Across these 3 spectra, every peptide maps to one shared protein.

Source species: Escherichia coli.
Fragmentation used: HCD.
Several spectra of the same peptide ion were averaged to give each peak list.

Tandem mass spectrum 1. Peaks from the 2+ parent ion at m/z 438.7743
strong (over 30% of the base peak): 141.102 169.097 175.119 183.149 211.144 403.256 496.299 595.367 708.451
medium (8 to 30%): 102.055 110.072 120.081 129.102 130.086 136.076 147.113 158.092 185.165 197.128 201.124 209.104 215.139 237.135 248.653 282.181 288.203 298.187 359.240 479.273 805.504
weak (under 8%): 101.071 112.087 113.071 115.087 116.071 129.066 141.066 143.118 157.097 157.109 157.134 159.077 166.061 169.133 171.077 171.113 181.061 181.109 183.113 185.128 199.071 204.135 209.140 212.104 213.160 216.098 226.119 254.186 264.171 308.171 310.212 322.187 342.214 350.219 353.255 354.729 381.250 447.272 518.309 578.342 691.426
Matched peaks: 175.12 [y1], 288.20 [y2], 359.24 [y3], 496.30 [y4], 248.65 [y4++], 595.37 [y5], 298.19 [y5++], 708.45 [y6], 354.73 [y6++], 805.50 [y7], 403.26 [y7++], 169.10 [b2], 282.18 [b3], 381.25 [b4], 518.31 [b5], 157.11 [y1-H2O], 158.09 [y1-NH3], 342.21 [y3-NH3], 479.27 [y4-NH3], 578.34 [y5-NH3], 691.43 [y6-NH3], 264.17 [b3-H2O], 141.10 [a2], 254.19 [a3], 353.26 [a4], 157.13 [internal AL-CO], 181.11 [internal HA-CO], 183.15 [internal PI-CO], 185.13 [internal AL], 185.17 [internal IV-CO], 209.10 [internal HA], 209.14 [internal VH-CO], 211.14 [internal PI], 213.16 [internal IV], 237.14 [internal VH], 308.17 [internal VHA], 310.21 [internal PIV], 322.19 [internal HAL], 350.22 [internal IVH], 447.27 [internal PIVH], 110.07 [imm(H)], 112.09 [imm(R-NH3)]
Rank 1: APIVHALR
Estimated probability: 0.99

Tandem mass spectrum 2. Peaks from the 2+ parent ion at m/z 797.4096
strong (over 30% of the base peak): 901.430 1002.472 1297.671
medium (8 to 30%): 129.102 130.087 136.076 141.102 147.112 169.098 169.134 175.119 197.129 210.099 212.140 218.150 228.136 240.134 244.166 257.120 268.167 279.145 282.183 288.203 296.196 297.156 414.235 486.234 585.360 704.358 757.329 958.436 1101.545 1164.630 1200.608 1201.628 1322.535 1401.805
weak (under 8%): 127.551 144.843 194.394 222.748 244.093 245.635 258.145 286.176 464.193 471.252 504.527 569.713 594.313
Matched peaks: 175.12 [y1], 288.20 [y2], 901.43 [y7], 1002.47 [y8], 1101.55 [y9], 1200.61 [y10], 1297.67 [y11], 169.10 [b2], 297.16 [b3], 704.36 [y12-H2O++], 279.15 [b3-H2O], 141.10 [a2], 169.13 [internal PV-CO], 197.13 [internal PV], 296.20 [internal PVV], 1201.63 [y10 iso1]
Rank 1: APQPVVTPEEEELR
Estimated probability: 0.99

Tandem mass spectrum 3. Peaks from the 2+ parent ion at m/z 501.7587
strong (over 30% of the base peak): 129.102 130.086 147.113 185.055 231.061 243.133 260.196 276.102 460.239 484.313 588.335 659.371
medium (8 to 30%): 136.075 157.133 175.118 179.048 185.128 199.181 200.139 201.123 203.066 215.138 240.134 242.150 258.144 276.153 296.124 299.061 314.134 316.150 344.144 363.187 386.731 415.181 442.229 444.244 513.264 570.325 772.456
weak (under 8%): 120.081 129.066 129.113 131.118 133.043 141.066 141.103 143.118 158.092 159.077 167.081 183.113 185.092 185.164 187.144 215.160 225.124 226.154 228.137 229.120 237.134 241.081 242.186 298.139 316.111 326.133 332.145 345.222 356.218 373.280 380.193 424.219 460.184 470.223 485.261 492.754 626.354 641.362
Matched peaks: 147.11 [y1], 276.15 [y2], 363.19 [y3], 460.24 [y4], 588.34 [y5], 659.37 [y6], 772.46 [y7], 386.73 [y7++], 444.24 [y8++], 231.06 [b2], 344.14 [b3], 415.18 [b4], 129.10 [y1-H2O], 130.09 [y1-NH3], 258.14 [y2-H2O], 442.23 [y4-H2O], 570.33 [y5-H2O], 641.36 [y6-H2O], 326.13 [b3-H2O], 203.07 [a2], 316.15 [a3], 492.75 [precursor-H2O++], 157.13 [internal LA-CO], 167.08 [internal PS-H2O], 185.09 [internal PS], 185.13 [internal LA], 200.14 [internal AK], 201.12 [internal DL-CO], 226.15 [internal KP], 229.12 [internal DL], 296.12 [internal PSE-H2O], 314.13 [internal PSE]
Rank 1: DDLAKPSEK
Estimated probability: 0.99

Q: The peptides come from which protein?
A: Pyruvate dehydrogenase [ubiquinone] (poxB, P07003).

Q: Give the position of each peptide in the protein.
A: APQPVVTPEEEELR (179-192), APIVHALR (228-235), DDLAKPSEK (347-355).

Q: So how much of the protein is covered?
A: Together they cover 31 out of 572 residues (5%).